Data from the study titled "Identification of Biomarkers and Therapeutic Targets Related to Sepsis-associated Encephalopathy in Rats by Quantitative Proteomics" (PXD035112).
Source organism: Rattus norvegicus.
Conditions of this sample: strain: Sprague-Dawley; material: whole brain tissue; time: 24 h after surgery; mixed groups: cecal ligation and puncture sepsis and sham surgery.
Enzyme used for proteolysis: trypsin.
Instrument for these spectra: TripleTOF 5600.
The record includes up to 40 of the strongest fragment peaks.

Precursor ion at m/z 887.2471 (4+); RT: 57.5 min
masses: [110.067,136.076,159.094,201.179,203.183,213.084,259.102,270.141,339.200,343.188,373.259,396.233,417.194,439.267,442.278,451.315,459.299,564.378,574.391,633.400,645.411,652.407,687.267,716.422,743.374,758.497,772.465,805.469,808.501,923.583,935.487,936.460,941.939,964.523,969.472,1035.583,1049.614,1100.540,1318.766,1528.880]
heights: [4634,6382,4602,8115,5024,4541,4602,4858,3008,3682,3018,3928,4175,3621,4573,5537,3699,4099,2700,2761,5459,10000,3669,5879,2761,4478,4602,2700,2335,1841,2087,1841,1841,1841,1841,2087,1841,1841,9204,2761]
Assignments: 270.14 (internal-PAT), 439.27 (y4-NH3), 442.28 (b1), 652.41 (y6), 716.42 (b7 2+), 808.50 (y8), 1035.58 (y26 3+), 1318.77 (b6), 1528.88 (b8)
Best match: (+304.21)-HK(+304.21)SEVEIPATVTAFVFEEDGVPVPALR - uncertain, 60%